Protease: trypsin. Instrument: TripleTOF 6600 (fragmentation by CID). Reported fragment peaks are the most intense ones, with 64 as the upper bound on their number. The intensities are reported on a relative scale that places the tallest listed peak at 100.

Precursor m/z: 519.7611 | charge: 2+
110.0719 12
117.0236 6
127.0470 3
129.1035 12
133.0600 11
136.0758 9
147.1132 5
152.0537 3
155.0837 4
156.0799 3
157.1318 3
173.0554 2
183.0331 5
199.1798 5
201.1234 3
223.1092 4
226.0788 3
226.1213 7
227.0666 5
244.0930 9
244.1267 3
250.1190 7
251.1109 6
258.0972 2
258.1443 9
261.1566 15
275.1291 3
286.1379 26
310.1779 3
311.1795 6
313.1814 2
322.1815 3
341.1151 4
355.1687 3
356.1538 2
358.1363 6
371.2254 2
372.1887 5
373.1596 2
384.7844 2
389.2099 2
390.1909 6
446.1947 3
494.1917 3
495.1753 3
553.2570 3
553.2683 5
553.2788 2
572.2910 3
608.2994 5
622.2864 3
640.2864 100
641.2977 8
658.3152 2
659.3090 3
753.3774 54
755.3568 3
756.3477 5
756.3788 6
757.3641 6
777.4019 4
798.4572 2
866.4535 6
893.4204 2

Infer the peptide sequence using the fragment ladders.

With m/z 519.7611 and charge 2+, the precursor has a neutral mass of 1037.508 Da.

y series from the C-terminal end, starting value H2O + H+ (19.018):
y1 147.1132: +128.0954 = K
y2 261.1566: +114.0434 = N
y3 390.1909: +129.0343 = E
y4 553.2570: +163.0661 = Y
y5 640.2864: +87.0294 = S
y6 753.3774: +113.0910 = L/I
y7 866.4535: +113.0761 = L/I
MH+ - last y ion: 172.06 = a gap, perhaps D + G

b series, reading in from the N-terminus, initial value a proton (1.007):
b2 173.0554: +172.0481 = a gap, perhaps D + G
b3 286.1379: +113.0825 = L/I

Together the steps give {172.0481}LLSYENK, with each open stretch written as its mass. L is written for L/I.

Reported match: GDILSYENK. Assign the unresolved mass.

172.0481 Da is GD, whose residues add up to 172.048.
The whole peptide comes to 1037.503 Da, against 1037.508 measured.

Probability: 99%
Peak assignments: 136.08 = Imm-Y; 147.11 = y1; 173.06 = b2; 201.12 = int LS; 226.08 = int EN-H2O; 244.09 = int EN; 244.13 = y2-NH3; 258.14 = a3; 261.16 = y2; 286.14 = b3; 372.19 = y3-H2O; 390.19 = y3; 553.26 = y4; 622.29 = y5-H2O; 640.29 = y5; 753.38 = y6; 866.45 = y7